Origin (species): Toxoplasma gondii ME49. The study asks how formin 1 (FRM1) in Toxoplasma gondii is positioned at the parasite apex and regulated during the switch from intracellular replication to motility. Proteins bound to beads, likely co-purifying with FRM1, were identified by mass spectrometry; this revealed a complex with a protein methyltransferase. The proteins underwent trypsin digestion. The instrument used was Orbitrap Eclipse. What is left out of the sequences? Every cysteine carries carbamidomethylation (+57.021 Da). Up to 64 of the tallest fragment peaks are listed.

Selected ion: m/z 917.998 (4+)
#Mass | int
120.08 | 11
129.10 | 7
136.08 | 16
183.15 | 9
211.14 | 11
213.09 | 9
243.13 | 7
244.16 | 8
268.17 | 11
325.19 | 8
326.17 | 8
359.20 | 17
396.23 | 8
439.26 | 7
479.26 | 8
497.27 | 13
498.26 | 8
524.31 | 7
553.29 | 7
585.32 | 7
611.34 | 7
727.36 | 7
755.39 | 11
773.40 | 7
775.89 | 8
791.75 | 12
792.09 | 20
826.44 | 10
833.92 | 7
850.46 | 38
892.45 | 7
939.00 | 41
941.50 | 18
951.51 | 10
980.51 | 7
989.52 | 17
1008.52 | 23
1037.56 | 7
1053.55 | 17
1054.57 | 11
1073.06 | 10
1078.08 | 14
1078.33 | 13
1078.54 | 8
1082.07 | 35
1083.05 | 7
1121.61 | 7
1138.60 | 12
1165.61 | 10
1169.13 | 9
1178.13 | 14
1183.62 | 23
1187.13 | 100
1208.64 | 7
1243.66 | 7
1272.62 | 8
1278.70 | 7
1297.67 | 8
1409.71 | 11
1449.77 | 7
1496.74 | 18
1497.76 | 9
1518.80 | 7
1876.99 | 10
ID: ETLLGATSPAIELPLGGATPLGLSGGSSLGTPSLGHPSR (99%)
Molecular formula: C160H266N44O54 | Calculated mass: 3667.9421 Da | Bonds covered: 21 of 38 | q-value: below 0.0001 | Source protein: Transmembrane protein (TGME49_241240, S8GFM4) | Protein positions: 619-657 | Species: Toxoplasma gondii | Precursor neutral mass: 3667.963 Da
Explained peaks: 359.20 y(3) | 553.29 y(5) | 850.46 y(8) | 951.51 y(9) | 1008.52 y(10) | 1121.61 y(11) | 1208.64 y(12) | 1409.71 y(15) | 1496.74 y(16) | 833.92 y(18)^2 | 1876.99 y(20) | 939.00 y(20)^2 | 989.52 y(21)^2 | 1053.55 y(23)^2 | 1082.07 y(24)^2 | 1138.60 y(25)^2 | 1187.13 y(26)^2 | 791.75 y(26)^3 | 1243.66 y(27)^2 | 585.32 b(6) | 773.40 b(8) | 941.50 b(10) | 1054.57 b(11) | 1183.62 b(12) | 980.51 y(21)-H2O^2 | 1073.06 y(24)-H2O^2 | 1178.13 y(26)-H2O^2 | 213.09 b(2)-H2O | 326.17 b(3)-H2O | 439.26 b(4)-H2O | 755.39 b(8)-H2O | 1165.61 b(12)-H2O | 1278.70 b(13)-H2O | 183.15 internal LP-CO | 211.14 internal LP | 243.13 internal IE | 268.17 internal PLG | 325.19 internal PLGG | 396.23 internal PLGGA | 497.27 internal PLGGAT | 524.31 internal PAIEL | 792.09 y(26)^3 iso1